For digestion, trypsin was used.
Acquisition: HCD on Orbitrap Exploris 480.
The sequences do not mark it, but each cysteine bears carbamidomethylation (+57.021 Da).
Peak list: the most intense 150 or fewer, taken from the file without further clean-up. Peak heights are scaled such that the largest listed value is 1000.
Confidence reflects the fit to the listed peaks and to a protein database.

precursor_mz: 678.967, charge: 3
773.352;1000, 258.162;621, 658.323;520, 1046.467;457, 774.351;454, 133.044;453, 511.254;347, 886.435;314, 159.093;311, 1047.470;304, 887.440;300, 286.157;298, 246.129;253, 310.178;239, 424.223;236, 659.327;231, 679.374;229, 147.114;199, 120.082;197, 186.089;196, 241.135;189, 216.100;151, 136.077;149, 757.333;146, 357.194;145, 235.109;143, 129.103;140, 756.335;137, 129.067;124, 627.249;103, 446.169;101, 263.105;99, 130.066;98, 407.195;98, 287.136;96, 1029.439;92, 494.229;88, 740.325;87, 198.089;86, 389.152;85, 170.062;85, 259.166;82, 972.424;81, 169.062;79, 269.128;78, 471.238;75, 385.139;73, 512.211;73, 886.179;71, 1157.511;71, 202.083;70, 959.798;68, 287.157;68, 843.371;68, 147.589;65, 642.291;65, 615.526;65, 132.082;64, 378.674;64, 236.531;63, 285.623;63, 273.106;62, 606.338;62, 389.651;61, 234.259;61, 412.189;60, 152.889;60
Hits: {"WVANTDSSQCIDFSNYK": 0.99}
Intensity explained: 76%
Cleavages seen: 11 of 16
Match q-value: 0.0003
Observed mass: 2033.879 Da
Order taken from the database: W1-V2, T5-Q9
Fragment matches:
mz,ion
147.114,y1
310.178,y2
424.223,y3
511.254,y4
658.323,y5
773.352,y6
886.435,y7
1046.467,y8
286.157,b2
357.194,b3
471.238,b4
129.103,y1-H2O
407.195,y3-NH3
494.229,y4-NH3
1029.439,y8-NH3
756.335,b7-H2O
843.371,b8-H2O
258.162,a2
186.089,AN internal
198.089,NT-H2O internal
202.083,SN internal
216.100,NT internal
235.109,FS internal
263.105,DF internal
269.128,ANT-H2O internal
287.136,ANT internal
389.152,CID internal
120.082,imm. F
133.044,imm. C(cam)
136.077,imm. Y
159.093,imm. W
259.166,a2 iso1
287.157,b2 iso1
659.327,y5 iso1
774.351,y6 iso1
887.440,y7 iso1
1047.470,y8 iso1